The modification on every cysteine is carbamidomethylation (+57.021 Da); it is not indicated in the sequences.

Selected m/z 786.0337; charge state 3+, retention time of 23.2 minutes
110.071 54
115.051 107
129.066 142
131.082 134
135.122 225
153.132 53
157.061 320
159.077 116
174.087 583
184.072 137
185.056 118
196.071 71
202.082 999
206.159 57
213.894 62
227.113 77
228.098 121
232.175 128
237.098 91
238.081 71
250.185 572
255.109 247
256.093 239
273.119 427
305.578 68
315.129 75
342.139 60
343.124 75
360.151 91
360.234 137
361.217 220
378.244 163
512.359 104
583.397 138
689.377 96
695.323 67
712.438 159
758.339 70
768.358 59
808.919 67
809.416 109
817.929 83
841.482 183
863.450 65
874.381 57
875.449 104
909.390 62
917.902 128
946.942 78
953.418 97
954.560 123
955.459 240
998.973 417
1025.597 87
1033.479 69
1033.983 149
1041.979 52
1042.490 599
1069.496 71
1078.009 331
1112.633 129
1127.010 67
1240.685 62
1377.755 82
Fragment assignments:
b2+: 202.08
y18++: 1042.49
a2+: 174.09
y2+: 250.19
b3+: 273.12
y17++: 998.97
y19++: 1078.01
b3-H2O+: 255.11
y16++: 955.46
b3-NH3+: 256.09
y1-H2O+: 135.12
y3-NH3+: 361.22
y7+: 841.48
y3+: 378.24
y6+: 712.44
y18-NH3++: 1033.98
y5+: 583.40
y3-H2O+: 360.23
b2-H2O+: 184.07
internal SA-CO: 131.08
y10+: 1112.63
y2-H2O+: 232.18
y8+: 954.56
b2-NH3+: 185.06
internal SA: 159.08
y14-NH3++: 809.42
y4+: 512.36
y15++: 875.45
y12++: 689.38
b4+: 360.15
y9+: 1025.60
y14++: 817.93
y12+: 1377.76
y16-NH3++: 946.94
b4-NH3+: 343.12
y19-NH3++: 1069.50
y18-H2O++: 1033.48
y18+++: 695.32
y14-H2O++: 808.92
y11+: 1240.69
b4-H2O+: 342.14
internal AK[+6.0201]: 206.16
imm(H): 110.07
y1+: 153.13
Sequences that fit:
* NSASSCDQEHQSALEEAK[+6.0201]QPK[+6.0201] - confident
Modifications: a heavy SILAC label on K18 and a heavy SILAC label on K21
Formula: C81[13C]12H150N30O39S
Calculated monoisotopic mass: 2355.0800 Da
Share of listed intensity explained: 82%
Cleavages seen: 18 of 20
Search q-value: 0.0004
Protein match: SPARC-related modular calcium-binding protein 2 (Smoc2, Q8CD91)
Measured neutral mass: 2355.079 Da

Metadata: Species sampled: Mus musculus. Sample conditions: treatment: pulsed SILAC heavy lysine diet. Digestion enzyme: trypsin. Fragmented using HCD.